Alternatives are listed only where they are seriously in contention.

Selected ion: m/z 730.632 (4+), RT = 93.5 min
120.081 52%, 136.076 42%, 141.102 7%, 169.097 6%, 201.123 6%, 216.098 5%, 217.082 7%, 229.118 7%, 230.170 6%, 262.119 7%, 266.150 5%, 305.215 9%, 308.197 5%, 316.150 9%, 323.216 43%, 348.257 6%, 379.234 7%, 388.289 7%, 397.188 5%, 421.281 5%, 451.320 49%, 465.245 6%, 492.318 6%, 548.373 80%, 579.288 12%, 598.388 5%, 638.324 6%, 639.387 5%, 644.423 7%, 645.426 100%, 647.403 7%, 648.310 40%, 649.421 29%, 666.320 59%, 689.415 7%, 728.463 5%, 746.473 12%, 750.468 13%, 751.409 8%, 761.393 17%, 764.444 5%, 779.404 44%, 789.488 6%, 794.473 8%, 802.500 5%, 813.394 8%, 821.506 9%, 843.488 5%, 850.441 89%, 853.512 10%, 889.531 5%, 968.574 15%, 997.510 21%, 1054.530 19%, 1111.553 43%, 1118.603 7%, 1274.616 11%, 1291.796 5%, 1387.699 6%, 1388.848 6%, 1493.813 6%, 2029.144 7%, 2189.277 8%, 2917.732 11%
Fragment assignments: y3 645.426 | b5 850.441 | y2 548.373 | b3 666.320 | immonium F 120.081 | y1 451.320 | b4 779.404 | y3^2+ 323.216 | b8 1111.553 | immonium Y 136.076 | b3-H2O 648.310 | b6 997.510 | b7 1054.530 | b4-H2O 761.393 | y4 746.473 | b2 579.288 | b9 1274.616 | intact tag 305.215 | int. SEV 316.150 | a4 751.409 | int. EV 229.118 | int. SE 217.082 | int. FGG 262.119 | y7 1118.603 | int. SL 201.123 | a3 638.324 | b1 465.245 | b10 1387.699 | int. NT 216.098 | y4-H2O 728.463 | y5-NH3 843.488
Sequence: [TMTpro]-C[Carbamidomethyl]NSLAFGGYLSEVVEENTPPK[TMTpro]
How sure: 0.99
Alternative assignments: nothing close
Matched intensity: 77%; Bond coverage: 15 of 20; Protein match: Ubiquitin carboxyl-terminal hydrolase CYLD (Cyld, Q66H62); Residues: 555-575; Protein's organism: Rattus norvegicus

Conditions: Derived from Rattus norvegicus. Experimental condition: material: hippocampus; time: aged (70 weeks old at start); tmt mix: ethanol gavage and water gavage rats; fraction: 2. Enzyme: trypsin. The spectra were recorded on Q Exactive HF.